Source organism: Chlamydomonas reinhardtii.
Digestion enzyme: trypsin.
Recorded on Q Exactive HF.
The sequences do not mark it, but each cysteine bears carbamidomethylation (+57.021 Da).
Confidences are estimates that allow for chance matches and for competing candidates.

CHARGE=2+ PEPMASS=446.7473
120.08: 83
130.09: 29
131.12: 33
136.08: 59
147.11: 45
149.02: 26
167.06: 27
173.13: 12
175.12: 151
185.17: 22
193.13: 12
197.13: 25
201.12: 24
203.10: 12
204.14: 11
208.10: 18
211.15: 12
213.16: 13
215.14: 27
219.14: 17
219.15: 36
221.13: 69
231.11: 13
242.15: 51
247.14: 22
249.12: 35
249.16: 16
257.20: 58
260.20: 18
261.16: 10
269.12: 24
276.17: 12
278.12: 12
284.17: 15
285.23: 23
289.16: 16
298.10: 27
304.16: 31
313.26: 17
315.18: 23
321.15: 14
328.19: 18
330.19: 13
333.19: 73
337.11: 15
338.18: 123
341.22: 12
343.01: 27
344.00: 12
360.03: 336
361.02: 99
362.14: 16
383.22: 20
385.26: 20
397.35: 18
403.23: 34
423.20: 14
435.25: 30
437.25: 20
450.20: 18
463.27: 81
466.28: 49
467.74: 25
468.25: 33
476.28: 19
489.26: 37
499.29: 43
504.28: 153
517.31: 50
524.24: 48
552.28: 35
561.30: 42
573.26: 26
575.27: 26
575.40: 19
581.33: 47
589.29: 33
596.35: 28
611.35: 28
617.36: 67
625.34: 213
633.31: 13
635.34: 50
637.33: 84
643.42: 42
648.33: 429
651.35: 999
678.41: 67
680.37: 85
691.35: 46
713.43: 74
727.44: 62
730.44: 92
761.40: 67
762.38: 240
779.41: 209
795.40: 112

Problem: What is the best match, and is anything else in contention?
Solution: LQFTVER (secure)

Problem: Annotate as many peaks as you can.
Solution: Imm-F 120.08; y1 175.12; b2 242.15; y2 304.16; y3 403.23; y4 504.28; y5 651.35; y6-H2O 761.40; y6-NH3 762.38; y6 779.41

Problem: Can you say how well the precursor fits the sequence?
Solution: The expected m/z is 446.7480, making the error -1.5 ppm.

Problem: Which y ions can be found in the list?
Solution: y1, y2, y3, y4, y5 and y6.